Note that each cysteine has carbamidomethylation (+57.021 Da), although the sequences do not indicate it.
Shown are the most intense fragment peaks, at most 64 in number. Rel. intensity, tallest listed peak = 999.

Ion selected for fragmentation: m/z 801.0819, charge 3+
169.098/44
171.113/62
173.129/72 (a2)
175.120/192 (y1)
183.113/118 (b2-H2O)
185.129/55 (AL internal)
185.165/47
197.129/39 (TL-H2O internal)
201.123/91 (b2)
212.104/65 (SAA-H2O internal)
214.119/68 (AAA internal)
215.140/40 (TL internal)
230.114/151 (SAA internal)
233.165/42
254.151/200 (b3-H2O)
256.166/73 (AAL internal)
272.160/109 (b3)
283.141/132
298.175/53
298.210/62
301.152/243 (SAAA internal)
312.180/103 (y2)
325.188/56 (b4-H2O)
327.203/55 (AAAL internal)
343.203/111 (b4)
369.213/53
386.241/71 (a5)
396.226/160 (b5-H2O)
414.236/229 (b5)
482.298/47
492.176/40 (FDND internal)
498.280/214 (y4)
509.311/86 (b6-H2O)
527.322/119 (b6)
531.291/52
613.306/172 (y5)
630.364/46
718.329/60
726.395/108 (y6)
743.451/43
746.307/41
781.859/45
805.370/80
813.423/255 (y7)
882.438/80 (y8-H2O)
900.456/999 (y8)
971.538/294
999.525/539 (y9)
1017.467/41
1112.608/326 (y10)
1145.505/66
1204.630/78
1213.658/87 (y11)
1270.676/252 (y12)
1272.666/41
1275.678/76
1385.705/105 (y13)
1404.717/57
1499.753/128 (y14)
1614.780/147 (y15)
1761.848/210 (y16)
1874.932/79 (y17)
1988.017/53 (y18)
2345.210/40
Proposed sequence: ISAAALLFDNDGTLVSSLDSVHR (0.99)
Calculated mass: 2400.2285 Da; Intensity explained: 80%; Cleavages seen: 20 of 22; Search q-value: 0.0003; Taxon: Streptomyces rimosus; Neutral mass: 2400.224 Da

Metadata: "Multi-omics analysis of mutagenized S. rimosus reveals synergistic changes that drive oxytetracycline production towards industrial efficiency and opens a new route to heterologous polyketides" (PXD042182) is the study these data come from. Species: Streptomyces rimosus subsp. rimosus. The proteins underwent trypsin digestion. The instrument was Q Exactive HF. Fragment peaks have been charge-reduced to 1+ wherever their charge could be determined.